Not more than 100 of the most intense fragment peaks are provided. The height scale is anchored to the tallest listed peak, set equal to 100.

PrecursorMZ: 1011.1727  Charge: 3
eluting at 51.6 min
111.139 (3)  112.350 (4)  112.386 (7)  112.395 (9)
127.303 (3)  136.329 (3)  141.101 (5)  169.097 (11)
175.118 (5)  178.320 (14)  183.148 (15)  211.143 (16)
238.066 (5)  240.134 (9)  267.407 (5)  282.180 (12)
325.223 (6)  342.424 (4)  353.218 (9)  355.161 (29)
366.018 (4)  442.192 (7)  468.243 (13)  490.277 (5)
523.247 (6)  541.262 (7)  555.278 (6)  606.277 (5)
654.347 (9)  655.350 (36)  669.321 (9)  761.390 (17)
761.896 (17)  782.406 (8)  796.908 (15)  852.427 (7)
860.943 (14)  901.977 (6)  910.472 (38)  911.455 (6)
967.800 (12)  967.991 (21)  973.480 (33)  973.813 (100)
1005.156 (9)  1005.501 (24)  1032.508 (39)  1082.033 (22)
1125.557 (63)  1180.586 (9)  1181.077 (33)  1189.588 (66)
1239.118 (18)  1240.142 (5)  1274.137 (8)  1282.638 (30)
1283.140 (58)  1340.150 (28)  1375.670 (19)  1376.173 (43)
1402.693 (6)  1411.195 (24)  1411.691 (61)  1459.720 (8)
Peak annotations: y1 +R 175.118, y9^2+ 490.277, y13^2+ 655.350, y15^2+ +PD 761.390, y16^2+ +A 796.908, y17^2+ +Q 860.943, y18^2+ +V 910.472, y19^2+ +D 967.991, y20^2+ +E 1032.508, y21^2+ +V 1082.033, y22^2+ +S 1125.557, y23^2+ +Q 1189.588, y24^2+ +V 1239.118, y25^2+ +S 1282.638, y26^2+ +D 1340.150, y27^2+ +A 1375.670, y28^2+ +A 1411.195, y29^2+ +P 1459.720, y29^3+ 973.480, b2 +LP 211.143, b3 +A 282.180, b4 +A 353.218, b5 +D 468.243, b6 +S 555.278, b7 +V 654.347, b8 +Q 782.406, y23-H2O^2+ 1180.586, y23-NH3^2+ 1181.077, y25-NH3^2+ 1274.137, y28-NH3^2+ 1402.693, a2 183.148, a4 325.223, prec-H2O^3+ 1005.156, prec-NH3^3+ 1005.501, int PA-CO 141.101, int PA 169.097, int PAA 240.134, int PAAD 355.161, int PAADS 442.192, int PAADSV 541.262, y15^2+ iso1 761.896, y29^3+ iso1 973.813, y25^2+ iso1 1283.140, y27^2+ iso1 1376.173, y28^2+ iso1 1411.691
Likeliest peptide: LPAADSVQSVEDVQAPDAASTSPAPRPAQR
ID confidence: 99%
Chemical formula: C127H207N39O47
Neutral mass: 3030.496 Da
Stretches of unproven order: P16-D17, A18-T21, S22-Q29

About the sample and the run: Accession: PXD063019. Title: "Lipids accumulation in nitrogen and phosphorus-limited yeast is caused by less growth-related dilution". Species in the dataset: Yarrowia lipolytica and Rhodotorula toruloides. Recorded for this sample: strain: IFO0880; material: cells; method: label-free data-dependent acquisition, Orbitrap Fusion Lumos. Protease used: trypsin. Peptides were fragmented with HCD.